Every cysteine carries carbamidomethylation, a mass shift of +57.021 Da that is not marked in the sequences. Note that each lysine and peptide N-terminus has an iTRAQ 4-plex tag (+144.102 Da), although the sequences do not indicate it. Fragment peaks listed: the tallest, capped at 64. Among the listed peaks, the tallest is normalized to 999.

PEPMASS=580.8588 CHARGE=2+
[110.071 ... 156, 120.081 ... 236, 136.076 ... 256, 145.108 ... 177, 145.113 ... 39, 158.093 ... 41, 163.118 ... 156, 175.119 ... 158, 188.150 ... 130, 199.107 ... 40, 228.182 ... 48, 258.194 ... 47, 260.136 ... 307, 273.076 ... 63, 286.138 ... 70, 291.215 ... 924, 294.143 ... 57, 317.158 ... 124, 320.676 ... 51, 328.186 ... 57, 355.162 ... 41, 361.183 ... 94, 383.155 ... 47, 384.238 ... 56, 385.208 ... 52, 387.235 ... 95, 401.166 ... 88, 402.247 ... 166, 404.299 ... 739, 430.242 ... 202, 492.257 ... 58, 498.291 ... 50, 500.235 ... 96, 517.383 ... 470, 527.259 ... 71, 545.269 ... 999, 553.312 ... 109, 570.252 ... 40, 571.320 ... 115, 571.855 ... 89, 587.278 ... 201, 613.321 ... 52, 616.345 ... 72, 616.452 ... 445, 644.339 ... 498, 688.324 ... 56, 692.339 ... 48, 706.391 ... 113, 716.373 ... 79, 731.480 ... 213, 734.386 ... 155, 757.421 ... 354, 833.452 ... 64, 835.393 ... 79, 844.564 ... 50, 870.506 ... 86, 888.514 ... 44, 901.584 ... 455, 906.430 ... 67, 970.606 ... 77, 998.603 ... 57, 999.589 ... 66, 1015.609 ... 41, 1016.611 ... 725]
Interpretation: N[+0.9840]GLDVLLK
Reliability: 0.99
Formula: C47[13C]6H93N11[15N]2O15 | Calculated mass: 1159.7056 Da | Mass error: -2.2 ppm | Explained intensity: 61% | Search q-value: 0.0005 | From protein: Mitochondrial 2-oxoglutarate/malate carrier protein (Slc25a11, Q9CR62) | Stretches of unproven order: none
Peaks accounted for: 145.108 -> tag ion, 260.136 -> b1+, 286.138 -> int. GLD, 291.215 -> y1+, 317.158 -> b2+, 328.186 -> int. LDV, 385.208 -> int. GLDV, 402.247 -> a3+, 404.299 -> y2+, 430.242 -> b3+, 517.383 -> y3+, 527.259 -> b4-H2O+, 545.269 -> b4+, 571.855 -> parent-H2O++, 616.345 -> a5+, 616.452 -> y4+, 644.339 -> b5+, 731.480 -> y5+, 757.421 -> b6+, 844.564 -> y6+, 870.506 -> b7+, 901.584 -> y7+

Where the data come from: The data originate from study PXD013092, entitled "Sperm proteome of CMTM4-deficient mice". Sample source (organism): Mus musculus. Experimental condition: material: sperm; itraq mix: Cmtm4 knockout and wild type. Cleavage enzyme: trypsin. Analysis was carried out on Q Exactive.